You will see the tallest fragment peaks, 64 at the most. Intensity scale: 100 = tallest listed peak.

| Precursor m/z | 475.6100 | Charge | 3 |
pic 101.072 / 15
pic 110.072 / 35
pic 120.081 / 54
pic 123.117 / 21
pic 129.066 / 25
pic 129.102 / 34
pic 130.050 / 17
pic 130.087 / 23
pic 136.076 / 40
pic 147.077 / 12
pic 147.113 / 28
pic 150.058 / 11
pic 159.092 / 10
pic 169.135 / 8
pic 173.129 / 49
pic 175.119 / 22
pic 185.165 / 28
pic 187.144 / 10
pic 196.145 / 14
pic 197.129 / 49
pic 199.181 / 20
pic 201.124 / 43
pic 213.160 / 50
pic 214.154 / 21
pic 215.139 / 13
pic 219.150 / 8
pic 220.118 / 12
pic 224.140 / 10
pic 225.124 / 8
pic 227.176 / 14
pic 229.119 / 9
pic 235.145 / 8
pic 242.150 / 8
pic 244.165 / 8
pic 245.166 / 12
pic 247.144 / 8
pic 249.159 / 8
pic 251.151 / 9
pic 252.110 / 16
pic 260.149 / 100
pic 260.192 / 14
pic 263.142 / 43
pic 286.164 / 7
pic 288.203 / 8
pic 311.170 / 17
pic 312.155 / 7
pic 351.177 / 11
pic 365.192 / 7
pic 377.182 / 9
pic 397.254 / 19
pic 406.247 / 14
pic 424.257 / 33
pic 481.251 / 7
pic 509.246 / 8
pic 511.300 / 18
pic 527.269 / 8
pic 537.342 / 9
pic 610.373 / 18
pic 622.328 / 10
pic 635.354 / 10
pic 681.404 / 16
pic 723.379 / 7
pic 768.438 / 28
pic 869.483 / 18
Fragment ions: 147.113 (y1) | 260.192 (y2) | 397.254 (y3) | 511.300 (y4) | 610.373 (y5) | 681.404 (y6) | 768.438 (y7) | 869.483 (y8) | 242.150 (b2) | 129.102 (y1-H2O) | 130.087 (y1-NH3) | 224.140 (b2-H2O) | 225.124 (b2-NH3) | 311.170 (b3-H2O) | 312.155 (b3-NH3) | 424.257 (b4-H2O) | 537.342 (b5-H2O) | 101.072 (a1) | 214.154 (a2) | 351.177 (int VNH) | 365.192 (int NHL) | 110.072 (Imm-H)
Leading candidate: QISLLTSAVNHLK picked at isotope +1, 0.90
Modifications: none | Monoisotopic mass: 1422.8195 Da | Share of listed intensity explained: 32% | Backbone bonds with an ion: 9 of 12 | From protein: EF-hand calcium-binding domain-containing protein 14 (EFCAB14, O75071) | Location: 160-172 | Residues whose order the peaks leave open: Q1-I2, S3-L5

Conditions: Organism(s): Homo sapiens. Experimental condition: material: ejaculated spermatozoa. Proteolysis: trypsin. Fragment ions were generated by HCD.